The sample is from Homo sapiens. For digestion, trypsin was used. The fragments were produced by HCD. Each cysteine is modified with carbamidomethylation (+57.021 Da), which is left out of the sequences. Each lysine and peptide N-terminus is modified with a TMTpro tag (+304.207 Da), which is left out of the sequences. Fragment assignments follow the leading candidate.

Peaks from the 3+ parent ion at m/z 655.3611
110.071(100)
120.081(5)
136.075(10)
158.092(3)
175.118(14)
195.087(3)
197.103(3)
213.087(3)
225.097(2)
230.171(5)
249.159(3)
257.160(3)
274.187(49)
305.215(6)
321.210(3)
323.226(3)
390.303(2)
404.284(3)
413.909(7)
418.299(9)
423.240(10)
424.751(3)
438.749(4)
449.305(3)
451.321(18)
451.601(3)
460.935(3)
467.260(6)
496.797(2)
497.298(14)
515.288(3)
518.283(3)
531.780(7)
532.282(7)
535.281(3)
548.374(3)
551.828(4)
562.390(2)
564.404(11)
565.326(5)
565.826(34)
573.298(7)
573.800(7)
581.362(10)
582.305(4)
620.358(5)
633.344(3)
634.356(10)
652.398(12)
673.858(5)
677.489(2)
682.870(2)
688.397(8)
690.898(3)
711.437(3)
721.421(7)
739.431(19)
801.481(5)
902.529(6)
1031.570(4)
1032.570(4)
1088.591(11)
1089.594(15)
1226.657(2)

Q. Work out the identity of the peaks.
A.
  110.07 imm. H
  136.08 imm. Y
  158.09 y1-NH3
  175.12 y1
  195.09 internal-HG
  197.10 internal-SH-CO
  225.10 internal-SH
  257.16 y2-NH3
  274.19 y2
  305.22 tag ion
  390.30 a1
  418.30 b1
  438.75 b5++
  467.26 b6++
  531.78 b7++
  532.28 b7++ 13C
  573.30 b8-H2O++
  573.80 b8-H2O++ 13C
  581.36 b2
  582.31 b8++
  652.40 b3
  688.40 y6
  711.44 a4
  721.42 b4-H2O
  739.43 b4
  801.48 y7
  902.53 y8
  1031.57 y9
  1032.57 y9 13C
  1088.59 y10

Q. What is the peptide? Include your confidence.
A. LYASHGETISVLDVR
Match probability: 99%

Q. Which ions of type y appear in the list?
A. y1, y2, y6, y7, y8, y9 and y10.

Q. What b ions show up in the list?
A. b1, b2, b3, b4, b5, b6, b7 and b8.

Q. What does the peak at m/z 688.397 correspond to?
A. The ion y6 gives the peak at m/z 688.397; it corresponds to the last 6 residues (SVLDVR), charge 1+.